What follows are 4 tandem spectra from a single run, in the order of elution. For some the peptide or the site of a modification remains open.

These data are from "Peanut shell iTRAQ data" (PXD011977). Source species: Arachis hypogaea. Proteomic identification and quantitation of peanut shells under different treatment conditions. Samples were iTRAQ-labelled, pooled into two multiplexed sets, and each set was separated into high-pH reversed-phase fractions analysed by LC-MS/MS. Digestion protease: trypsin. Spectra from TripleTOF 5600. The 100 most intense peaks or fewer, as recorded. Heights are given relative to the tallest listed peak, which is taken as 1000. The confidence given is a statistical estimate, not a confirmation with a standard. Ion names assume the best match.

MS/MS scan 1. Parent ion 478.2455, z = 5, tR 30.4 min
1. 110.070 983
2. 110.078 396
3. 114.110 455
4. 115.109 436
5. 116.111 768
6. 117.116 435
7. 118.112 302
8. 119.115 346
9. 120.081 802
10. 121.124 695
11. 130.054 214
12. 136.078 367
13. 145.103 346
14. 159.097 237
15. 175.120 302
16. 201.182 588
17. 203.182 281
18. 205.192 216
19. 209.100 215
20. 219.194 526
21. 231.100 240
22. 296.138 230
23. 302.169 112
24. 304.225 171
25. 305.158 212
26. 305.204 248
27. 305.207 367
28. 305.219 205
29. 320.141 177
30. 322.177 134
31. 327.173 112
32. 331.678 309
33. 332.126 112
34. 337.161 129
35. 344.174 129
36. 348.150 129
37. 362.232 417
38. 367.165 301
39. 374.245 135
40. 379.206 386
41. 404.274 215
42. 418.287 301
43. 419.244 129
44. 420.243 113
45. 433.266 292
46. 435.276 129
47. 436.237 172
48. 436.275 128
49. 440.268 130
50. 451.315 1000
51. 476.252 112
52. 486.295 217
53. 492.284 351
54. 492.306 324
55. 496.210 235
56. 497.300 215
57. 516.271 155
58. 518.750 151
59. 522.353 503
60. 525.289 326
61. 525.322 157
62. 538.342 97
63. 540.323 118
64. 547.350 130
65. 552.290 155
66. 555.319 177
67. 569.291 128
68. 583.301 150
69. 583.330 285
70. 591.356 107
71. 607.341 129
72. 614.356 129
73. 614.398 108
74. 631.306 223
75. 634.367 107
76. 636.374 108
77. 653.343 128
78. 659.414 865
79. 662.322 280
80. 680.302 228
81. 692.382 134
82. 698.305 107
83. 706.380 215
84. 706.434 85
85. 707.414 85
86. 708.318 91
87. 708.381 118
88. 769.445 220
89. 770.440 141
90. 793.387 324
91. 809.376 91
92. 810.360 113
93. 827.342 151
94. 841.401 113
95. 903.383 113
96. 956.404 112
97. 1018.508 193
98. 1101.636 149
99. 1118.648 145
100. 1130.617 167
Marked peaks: 451.32 -> y(1) +K(+304.21), 522.35 -> y(2) +A, 659.41 -> y(3) +H, 486.30 -> y(6)^2 +ALQ, 1118.65 -> y(7) +F, 296.14 -> b(3) +ASH, 367.17 -> b(4) +A, 496.21 -> b(5) +E, 698.31 -> b(7) +TT, 827.34 -> b(8) +E, 956.40 -> b(9) +E, 1101.64 -> y(7)-17, 707.41 -> y(10)-18^2, 680.30 -> b(7)-18, 337.16 -> QHA internal, 348.15 -> EFA internal, 379.21 -> LQH internal, 110.07 -> imm(H), 305.21 -> cleaved tag, 114.11 -> reporter, 115.11 -> reporter, 116.11 -> reporter, 117.12 -> reporter, 118.11 -> reporter, 119.12 -> reporter
Best candidate: ASHAETTEEALEFALQHAK(+304.21) (high)
Explained intensity: 36%; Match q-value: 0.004

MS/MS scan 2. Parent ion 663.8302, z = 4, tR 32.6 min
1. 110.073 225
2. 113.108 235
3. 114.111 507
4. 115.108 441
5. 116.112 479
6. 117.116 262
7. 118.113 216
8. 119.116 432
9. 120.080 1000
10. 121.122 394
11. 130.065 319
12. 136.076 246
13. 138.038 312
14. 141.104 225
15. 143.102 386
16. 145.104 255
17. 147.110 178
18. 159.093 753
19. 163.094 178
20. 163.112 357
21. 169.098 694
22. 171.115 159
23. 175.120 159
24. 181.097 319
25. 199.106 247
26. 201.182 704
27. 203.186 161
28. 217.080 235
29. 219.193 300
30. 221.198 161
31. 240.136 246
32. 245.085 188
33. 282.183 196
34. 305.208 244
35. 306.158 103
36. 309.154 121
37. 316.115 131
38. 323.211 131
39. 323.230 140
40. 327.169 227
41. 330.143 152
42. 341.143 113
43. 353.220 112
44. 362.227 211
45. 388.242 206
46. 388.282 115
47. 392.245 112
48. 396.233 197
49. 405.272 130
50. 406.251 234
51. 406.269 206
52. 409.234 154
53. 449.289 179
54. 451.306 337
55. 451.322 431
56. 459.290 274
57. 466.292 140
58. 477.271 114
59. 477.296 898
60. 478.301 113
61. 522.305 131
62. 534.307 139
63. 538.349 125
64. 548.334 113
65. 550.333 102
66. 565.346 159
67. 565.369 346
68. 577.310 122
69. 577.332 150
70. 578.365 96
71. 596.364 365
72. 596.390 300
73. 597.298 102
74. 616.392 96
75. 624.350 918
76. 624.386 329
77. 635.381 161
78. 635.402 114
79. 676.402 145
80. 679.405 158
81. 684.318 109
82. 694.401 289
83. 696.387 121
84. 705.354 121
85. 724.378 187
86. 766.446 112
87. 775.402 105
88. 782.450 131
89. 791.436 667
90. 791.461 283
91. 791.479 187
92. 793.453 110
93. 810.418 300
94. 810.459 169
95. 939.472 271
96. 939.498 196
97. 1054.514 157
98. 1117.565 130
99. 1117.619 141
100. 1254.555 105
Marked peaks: 451.32 -> y(1) +K(+304.21), 565.37 -> y(2) +N, 694.40 -> y(3) +E, 791.46 -> y(4) +P, 396.23 -> y(4)^2, 1117.62 -> y(7) +PTQ, 406.27 -> b(1) +(+304.21)-T, 477.30 -> b(2) +A, 624.35 -> b(3) +F, 810.46 -> b(4) +W, 939.50 -> b(5) +E, 1054.51 -> b(6) +N(+0.98), 1254.56 -> b(8) +EA, 548.33 -> y(2)-17, 676.40 -> y(3)-18, 791.44 -> y(12)-17^2, 459.29 -> b(2)-18, 449.29 -> a(2), 596.36 -> a(3), 782.45 -> a(4), 240.14 -> APA internal, 282.18 -> PAL internal, 309.15 -> PTQ-18 internal, 316.12 -> N(+0.98)EA internal, 327.17 -> PTQ internal, 341.14 -> PEN internal, 353.22 -> APAL internal, 159.09 -> imm(W), 113.11 -> reporter, 114.11 -> reporter, 115.11 -> reporter, 116.11 -> reporter, 117.12 -> reporter, 118.11 -> reporter, 119.12 -> reporter, 121.12 -> reporter, 478.30 -> b(2) 13C
Best candidate: (+304.21)-TAFWEN(+0.98)EAPALPTQPENK(+304.21) (fairly high)
Explained intensity: 45%; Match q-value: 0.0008

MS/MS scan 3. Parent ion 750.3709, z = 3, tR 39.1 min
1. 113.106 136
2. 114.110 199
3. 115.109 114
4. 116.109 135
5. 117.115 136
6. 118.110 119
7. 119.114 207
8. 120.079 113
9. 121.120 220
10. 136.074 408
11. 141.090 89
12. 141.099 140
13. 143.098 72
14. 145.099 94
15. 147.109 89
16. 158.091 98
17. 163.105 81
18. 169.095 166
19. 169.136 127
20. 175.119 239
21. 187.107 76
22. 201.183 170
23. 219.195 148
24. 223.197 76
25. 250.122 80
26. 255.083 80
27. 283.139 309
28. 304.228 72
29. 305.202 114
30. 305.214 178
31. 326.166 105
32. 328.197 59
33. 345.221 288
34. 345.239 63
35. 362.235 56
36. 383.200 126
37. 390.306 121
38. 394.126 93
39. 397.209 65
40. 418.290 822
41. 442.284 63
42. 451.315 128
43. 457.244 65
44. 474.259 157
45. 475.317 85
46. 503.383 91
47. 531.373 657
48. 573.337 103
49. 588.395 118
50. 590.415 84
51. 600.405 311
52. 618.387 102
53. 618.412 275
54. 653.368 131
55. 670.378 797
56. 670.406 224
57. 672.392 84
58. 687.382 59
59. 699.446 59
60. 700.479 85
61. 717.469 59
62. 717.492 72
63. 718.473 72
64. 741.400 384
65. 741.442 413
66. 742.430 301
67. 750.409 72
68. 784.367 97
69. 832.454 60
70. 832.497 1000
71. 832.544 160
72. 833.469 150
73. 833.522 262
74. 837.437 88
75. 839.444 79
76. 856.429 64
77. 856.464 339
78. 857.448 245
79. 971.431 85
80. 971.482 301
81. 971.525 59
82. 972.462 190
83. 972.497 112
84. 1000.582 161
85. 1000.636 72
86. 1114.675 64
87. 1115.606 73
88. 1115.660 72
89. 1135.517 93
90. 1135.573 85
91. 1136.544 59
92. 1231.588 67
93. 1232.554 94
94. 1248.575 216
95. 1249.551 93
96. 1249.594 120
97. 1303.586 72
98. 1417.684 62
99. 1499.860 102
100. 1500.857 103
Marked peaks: 175.12 -> y(1) +R, 345.22 -> y(3) +GI, 474.26 -> y(4) +E, 573.34 -> y(5) +V, 670.38 -> y(6) +P, 741.44 -> y(7) +A, 856.46 -> y(8) +D, 971.48 -> y(9) +D, 1249.55 -> y(11) +N(+0.98)Y, 1417.68 -> y(13) +PA, 418.29 -> b(1) +(+304.21)-L, 531.37 -> b(2) +L, 618.41 -> b(3) +S, 717.49 -> b(4) +V, 832.50 -> b(5) +D, 1000.58 -> b(7) +PA, 1115.61 -> b(8) +N(+0.98), 158.09 -> y(1)-17, 328.20 -> y(3)-17, 457.24 -> y(4)-17, 653.37 -> y(6)-17, 839.44 -> y(8)-17, 1231.59 -> y(11)-18, 1232.55 -> y(11)-17, 1303.59 -> y(12)-17, 600.41 -> b(3)-18, 699.45 -> b(4)-18, 390.31 -> a(1), 503.38 -> a(2), 590.42 -> a(3), 141.10 -> PA-28 internal, 169.10 -> PA internal, 187.11 -> SV internal, 326.17 -> PVE internal, 394.13 -> N(+0.98)YD internal, 397.21 -> APVE internal, 136.07 -> imm(Y), 305.21 -> cleaved tag, 113.11 -> reporter, 114.11 -> reporter, 115.11 -> reporter, 116.11 -> reporter, 117.12 -> reporter, 118.11 -> reporter, 119.11 -> reporter, 121.12 -> reporter, 972.50 -> y(9) 13C
Best candidate: (+304.21)-LLSVDPAN(+0.98)YDDAPVEGIR (medium) / (+304.21)-LLSVDPANYDDAPVEGIR at M+1 (very low)
Deamidation and a 13C precursor both add about 1 Da.

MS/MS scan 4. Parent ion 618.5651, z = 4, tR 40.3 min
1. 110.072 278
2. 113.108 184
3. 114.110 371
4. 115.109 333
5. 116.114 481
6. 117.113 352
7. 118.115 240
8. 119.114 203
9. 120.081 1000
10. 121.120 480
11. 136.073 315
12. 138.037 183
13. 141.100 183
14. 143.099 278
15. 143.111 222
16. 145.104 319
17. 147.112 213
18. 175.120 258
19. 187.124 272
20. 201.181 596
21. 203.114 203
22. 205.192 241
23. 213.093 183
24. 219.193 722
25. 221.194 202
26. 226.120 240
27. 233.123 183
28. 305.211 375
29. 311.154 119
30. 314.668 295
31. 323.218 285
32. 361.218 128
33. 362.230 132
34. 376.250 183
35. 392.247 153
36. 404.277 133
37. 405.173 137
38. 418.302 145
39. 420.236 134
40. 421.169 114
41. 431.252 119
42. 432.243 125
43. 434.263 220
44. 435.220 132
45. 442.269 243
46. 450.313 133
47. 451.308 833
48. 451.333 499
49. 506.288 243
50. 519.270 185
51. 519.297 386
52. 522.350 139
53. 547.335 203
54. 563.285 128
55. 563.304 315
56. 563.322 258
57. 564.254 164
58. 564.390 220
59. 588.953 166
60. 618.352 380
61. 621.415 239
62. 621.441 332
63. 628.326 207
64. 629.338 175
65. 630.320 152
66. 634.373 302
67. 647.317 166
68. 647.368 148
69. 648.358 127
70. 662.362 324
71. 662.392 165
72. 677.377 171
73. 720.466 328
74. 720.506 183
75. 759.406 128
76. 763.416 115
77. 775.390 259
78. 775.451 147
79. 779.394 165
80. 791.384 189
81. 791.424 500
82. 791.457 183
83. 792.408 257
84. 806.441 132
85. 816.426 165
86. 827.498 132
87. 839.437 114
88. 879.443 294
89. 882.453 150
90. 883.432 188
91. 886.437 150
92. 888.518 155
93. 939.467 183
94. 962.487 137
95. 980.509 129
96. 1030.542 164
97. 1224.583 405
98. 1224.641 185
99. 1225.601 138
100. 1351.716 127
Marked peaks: 175.12 -> y(1) +R, 361.22 -> y(3) +VS, 432.24 -> y(4) +A, 519.30 -> y(5) +S, 647.37 -> y(6) +Q, 879.44 -> y(8) +TM, 980.51 -> y(9) +T, 1224.58 -> y(11) +PF, 662.36 -> y(12)^2 +V, 392.25 -> b(1) +(+304.21)-S, 506.29 -> b(3) +GG, 563.30 -> b(4) +G, 662.39 -> b(5) +V, 791.42 -> b(6) +E, 629.34 -> y(6)-18, 630.32 -> y(6)-17, 962.49 -> y(9)-18, 775.39 -> y(15)-17^2, 431.25 -> b(2)-18, 1030.54 -> b(9)-18, 305.21 -> cleaved tag, 113.11 -> reporter, 114.11 -> reporter, 115.11 -> reporter, 116.11 -> reporter, 117.11 -> reporter, 118.12 -> reporter, 119.11 -> reporter, 121.12 -> reporter, 1225.60 -> y(11) 13C
Best candidate: (+304.21)-SGGGVELGSVVPFTTMQSAVSR at M+1 (high)
Explained intensity: 32%; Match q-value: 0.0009